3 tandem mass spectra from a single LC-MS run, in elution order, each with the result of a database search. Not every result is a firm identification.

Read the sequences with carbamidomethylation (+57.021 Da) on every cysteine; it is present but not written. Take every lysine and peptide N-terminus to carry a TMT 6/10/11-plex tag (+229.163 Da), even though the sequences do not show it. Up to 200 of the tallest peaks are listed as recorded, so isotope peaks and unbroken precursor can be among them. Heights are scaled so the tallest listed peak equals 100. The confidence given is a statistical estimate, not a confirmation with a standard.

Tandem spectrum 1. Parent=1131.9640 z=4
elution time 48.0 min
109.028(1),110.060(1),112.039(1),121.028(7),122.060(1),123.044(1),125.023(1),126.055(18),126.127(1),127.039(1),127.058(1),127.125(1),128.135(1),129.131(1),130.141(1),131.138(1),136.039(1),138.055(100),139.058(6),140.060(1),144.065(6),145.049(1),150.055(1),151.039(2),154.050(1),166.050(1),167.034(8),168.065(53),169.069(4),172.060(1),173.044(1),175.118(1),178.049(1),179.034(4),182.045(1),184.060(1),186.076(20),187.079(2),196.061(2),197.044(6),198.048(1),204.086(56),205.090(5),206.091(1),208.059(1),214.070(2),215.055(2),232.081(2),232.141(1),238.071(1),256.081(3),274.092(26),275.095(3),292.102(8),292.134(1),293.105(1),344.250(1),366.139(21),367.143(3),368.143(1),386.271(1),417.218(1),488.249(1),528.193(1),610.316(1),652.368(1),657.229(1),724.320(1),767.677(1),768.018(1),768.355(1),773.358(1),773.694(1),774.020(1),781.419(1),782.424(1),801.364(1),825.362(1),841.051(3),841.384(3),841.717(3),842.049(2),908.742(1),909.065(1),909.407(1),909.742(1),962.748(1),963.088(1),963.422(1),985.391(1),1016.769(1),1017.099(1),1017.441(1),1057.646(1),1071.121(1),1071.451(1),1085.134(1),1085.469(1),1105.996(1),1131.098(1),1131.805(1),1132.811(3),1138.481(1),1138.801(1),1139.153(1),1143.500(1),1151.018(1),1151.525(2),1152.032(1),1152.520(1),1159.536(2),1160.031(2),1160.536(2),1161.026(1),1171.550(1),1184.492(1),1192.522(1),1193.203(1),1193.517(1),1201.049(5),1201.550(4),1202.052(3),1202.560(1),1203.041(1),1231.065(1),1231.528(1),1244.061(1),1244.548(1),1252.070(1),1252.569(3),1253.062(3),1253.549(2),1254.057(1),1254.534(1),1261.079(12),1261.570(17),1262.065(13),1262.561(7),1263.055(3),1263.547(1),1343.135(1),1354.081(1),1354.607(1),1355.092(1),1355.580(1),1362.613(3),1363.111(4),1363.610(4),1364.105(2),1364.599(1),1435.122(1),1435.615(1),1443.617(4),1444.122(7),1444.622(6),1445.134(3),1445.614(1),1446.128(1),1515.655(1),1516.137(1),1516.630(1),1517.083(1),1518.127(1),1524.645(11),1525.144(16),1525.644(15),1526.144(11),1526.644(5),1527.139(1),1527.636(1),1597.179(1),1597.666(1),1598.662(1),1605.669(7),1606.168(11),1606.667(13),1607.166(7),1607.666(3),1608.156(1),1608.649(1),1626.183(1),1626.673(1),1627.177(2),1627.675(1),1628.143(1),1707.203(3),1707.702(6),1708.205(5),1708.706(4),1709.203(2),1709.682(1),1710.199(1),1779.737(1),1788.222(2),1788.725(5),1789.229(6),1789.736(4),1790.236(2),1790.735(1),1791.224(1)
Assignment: unidentified

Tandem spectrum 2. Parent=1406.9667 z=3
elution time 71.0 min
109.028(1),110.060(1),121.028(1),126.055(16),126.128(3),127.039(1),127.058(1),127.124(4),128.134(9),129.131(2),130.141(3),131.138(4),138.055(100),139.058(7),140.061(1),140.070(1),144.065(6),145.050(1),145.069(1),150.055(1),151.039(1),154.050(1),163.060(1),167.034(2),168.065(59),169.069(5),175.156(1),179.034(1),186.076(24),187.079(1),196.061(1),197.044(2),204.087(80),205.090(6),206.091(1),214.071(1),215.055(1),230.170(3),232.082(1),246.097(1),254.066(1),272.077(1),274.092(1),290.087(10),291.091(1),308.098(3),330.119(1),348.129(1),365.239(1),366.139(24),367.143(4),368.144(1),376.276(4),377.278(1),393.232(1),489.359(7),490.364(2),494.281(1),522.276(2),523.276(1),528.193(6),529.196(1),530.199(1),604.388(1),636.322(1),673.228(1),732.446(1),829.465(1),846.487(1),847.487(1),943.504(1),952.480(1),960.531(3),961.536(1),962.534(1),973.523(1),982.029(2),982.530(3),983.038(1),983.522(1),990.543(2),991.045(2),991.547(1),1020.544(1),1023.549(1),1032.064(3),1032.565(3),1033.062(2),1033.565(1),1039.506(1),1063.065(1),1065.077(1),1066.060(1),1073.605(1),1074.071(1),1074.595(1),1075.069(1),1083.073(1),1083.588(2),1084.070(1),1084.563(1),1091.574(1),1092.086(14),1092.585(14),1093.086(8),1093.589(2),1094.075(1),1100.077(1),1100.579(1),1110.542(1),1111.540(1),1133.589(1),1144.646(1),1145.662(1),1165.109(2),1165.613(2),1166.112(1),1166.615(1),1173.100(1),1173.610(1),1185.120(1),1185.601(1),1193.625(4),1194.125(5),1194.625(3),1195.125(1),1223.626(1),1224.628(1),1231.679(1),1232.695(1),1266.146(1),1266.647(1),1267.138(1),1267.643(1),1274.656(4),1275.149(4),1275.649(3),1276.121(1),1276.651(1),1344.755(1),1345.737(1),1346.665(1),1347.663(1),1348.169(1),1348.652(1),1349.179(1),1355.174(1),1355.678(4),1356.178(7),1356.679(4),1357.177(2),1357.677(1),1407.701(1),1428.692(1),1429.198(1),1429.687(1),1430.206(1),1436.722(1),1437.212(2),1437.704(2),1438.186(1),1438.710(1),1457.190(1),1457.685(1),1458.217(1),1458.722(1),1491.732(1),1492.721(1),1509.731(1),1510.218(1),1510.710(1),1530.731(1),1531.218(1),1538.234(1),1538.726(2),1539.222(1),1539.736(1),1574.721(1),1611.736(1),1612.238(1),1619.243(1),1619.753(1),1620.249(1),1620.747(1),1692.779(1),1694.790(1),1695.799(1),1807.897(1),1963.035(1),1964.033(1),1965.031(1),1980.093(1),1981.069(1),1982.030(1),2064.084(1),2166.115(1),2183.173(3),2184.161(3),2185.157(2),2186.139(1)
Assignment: YEN(HexNAc4Hex6Fuc1NeuGc1)LSAINNQDIK at M+1, 90%
Mods: an N-glycan of composition HexNAc4Hex6Fuc1NeuGc1 on N3 | Elemental formula: C166[13C]8H283N25[15N]2O91 | Calculated mass: 4216.8556 Da
Annotation: 376.28: y1 +K | 489.36: y2 +I | 604.39: y3 +D | 846.49: y5 +NQ | 960.53: y6 +N | 1073.61: y7 +I | 1231.68: y9 +SA | 393.23: b1 +Y | 522.28: b2 +E | 138.06: oxonium HexNAc fragment | 144.07: oxonium HexNAc fragment | 168.07: oxonium HexNAc-2H2O | 186.08: oxonium HexNAc-H2O | 204.09: oxonium HexNAc | 290.09: oxonium NeuGc-H2O | 308.10: oxonium NeuGc | 366.14: oxonium HexHexNAc | 528.19: oxonium Hex2HexNAc | 990.54: Y0²⁺ | 1092.09: Y1²⁺ | 1165.11: Y1+Fuc²⁺ | 1193.63: Y2²⁺ | 1266.65: Y2+Fuc²⁺ | 1274.66: Y3²⁺ | 1355.68: Y4²⁺ | 2183.17: Y1 | 230.17: whole tag | 126.13: tag reporter | 127.12: tag reporter | 128.13: tag reporter | 129.13: tag reporter | 130.14: tag reporter | 131.14: tag reporter | 139.06: oxonium HexNAc fragment+i | 140.06: oxonium HexNAc fragment+2i | 145.07: oxonium HexNAc fragment+i | 169.07: oxonium HexNAc-2H2O+i | 187.08: oxonium HexNAc-H2O+i | 205.09: oxonium HexNAc+i | 206.09: oxonium HexNAc+2i | 291.09: oxonium NeuGc-H2O+i | 367.14: oxonium HexHexNAc+i | 368.14: oxonium HexHexNAc+2i | 377.28: y1+i | 490.36: y2+i | 523.28: b2+i | 529.20: oxonium Hex2HexNAc+i | 530.20: oxonium Hex2HexNAc+2i | 847.49: y5+i | 961.54: y6+i | 962.53: y6+2i | 991.05: Y0²⁺+i | 991.55: Y0²⁺+2i | 1092.59: Y1²⁺+i | 1093.09: Y1²⁺+2i | 1093.59: Y1²⁺+3i | 1165.61: Y1+Fuc²⁺+i | 1166.11: Y1+Fuc²⁺+2i | 1166.62: Y1+Fuc²⁺+3i | 1194.13: Y2²⁺+i | 1194.63: Y2²⁺+2i | 1195.13: Y2²⁺+3i | 1267.14: Y2+Fuc²⁺+i | 1267.64: Y2+Fuc²⁺+2i | 1275.15: Y3²⁺+i | 1275.65: Y3²⁺+2i | 1356.18: Y4²⁺+i | 1356.68: Y4²⁺+2i | 1357.18: Y4²⁺+3i | 2184.16: Y1+i | 2185.16: Y1+2i

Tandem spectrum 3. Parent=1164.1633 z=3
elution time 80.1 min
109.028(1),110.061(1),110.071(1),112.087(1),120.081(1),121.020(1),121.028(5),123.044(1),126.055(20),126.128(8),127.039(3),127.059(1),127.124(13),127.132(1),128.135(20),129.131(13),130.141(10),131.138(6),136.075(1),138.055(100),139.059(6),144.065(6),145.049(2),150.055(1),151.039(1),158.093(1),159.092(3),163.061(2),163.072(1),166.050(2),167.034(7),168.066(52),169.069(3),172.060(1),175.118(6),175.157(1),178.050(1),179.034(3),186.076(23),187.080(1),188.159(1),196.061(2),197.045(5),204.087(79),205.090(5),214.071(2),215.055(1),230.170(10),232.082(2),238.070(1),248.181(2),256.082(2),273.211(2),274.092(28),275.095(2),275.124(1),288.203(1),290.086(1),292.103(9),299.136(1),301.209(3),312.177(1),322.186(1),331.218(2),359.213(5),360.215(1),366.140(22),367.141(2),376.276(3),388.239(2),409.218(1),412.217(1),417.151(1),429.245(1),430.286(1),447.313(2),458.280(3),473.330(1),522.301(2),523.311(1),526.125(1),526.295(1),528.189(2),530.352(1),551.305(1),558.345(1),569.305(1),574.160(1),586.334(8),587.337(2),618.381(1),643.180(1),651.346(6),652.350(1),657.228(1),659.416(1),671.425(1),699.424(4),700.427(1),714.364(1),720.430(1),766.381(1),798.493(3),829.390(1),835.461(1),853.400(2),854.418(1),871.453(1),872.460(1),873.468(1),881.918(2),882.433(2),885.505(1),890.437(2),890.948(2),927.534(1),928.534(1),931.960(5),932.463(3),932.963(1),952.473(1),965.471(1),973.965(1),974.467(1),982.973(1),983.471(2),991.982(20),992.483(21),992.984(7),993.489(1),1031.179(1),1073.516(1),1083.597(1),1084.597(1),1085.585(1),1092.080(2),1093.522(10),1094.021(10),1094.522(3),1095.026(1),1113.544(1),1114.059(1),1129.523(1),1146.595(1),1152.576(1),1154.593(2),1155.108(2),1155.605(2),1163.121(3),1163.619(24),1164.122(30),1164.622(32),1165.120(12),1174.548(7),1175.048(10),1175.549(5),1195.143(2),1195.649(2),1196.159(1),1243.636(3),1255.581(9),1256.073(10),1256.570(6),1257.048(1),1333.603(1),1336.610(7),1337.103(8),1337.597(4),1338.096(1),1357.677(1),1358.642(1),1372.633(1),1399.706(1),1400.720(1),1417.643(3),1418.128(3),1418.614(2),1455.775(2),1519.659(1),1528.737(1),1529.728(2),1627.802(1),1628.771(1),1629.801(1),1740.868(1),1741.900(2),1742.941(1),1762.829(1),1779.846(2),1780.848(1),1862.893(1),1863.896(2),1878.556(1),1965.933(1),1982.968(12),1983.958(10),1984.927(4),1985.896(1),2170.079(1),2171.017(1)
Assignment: ASYYN(HexNAc3Hex5NeuAc1)VSDEISFR, 90%
Mods: an N-glycan of composition HexNAc3Hex5NeuAc1 on N5 | Elemental formula: C142[13C]4H225N22[15N]O74 | Calculated mass: 3489.4655 Da | Precursor mass error: +0.7 ppm
Annotation: 175.12: y1 +R | 522.30: y4 +ISF | 651.35: y5 +E | 853.40: y7 +SD | 952.47: y8 +V | 301.21: b1 +A | 388.24: b2 +S | 551.31: b3 +Y | 714.36: b4 +Y | 273.21: a1 | 523.31: a3 | 138.06: oxonium HexNAc fragment | 144.07: oxonium HexNAc fragment | 168.07: oxonium HexNAc-2H2O | 186.08: oxonium HexNAc-H2O | 204.09: oxonium HexNAc | 274.09: oxonium NeuAc-H2O | 292.10: oxonium NeuAc | 366.14: oxonium HexHexNAc | 528.19: oxonium Hex2HexNAc | 657.23: oxonium HexHexNAcNeuAc | 890.44: Y0²⁺ | 991.98: Y1²⁺ | 1093.52: Y2²⁺ | 1174.55: Y3²⁺ | 1255.58: Y4²⁺ | 1336.61: Y5²⁺ | 1982.97: Y1 | 112.09: imm R-NH3 | 230.17: whole tag | 126.13: tag reporter | 127.12: tag reporter | 127.13: tag reporter | 128.14: tag reporter | 129.13: tag reporter | 130.14: tag reporter | 131.14: tag reporter | 139.06: oxonium HexNAc fragment+i | 169.07: oxonium HexNAc-2H2O+i | 187.08: oxonium HexNAc-H2O+i | 205.09: oxonium HexNAc+i | 275.10: oxonium NeuAc-H2O+i | 367.14: oxonium HexHexNAc+i | 652.35: y5+i | 992.48: Y1²⁺+i | 992.98: Y1²⁺+2i | 993.49: Y1²⁺+3i | 1094.02: Y2²⁺+i | 1094.52: Y2²⁺+2i | 1095.03: Y2²⁺+3i | 1175.05: Y3²⁺+i | 1175.55: Y3²⁺+2i | 1256.07: Y4²⁺+i | 1256.57: Y4²⁺+2i | 1337.10: Y5²⁺+i | 1337.60: Y5²⁺+2i | 1338.10: Y5²⁺+3i | 1983.96: Y1+i

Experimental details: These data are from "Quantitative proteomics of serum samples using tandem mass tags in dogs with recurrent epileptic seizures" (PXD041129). The sample analysed here came from Canis lupus. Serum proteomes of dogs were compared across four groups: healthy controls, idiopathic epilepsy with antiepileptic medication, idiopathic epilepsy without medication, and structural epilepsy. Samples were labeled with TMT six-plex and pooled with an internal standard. Serum proteins reduced, alkylated, acetone precipitated, trypsin digested, TMT six-plex labeled, combined with internal standard pool; nanoLC C18 120 min gradient, Q Exactive Plus DDA Top8. The sample: material: serum. Proteins were digested with trypsin.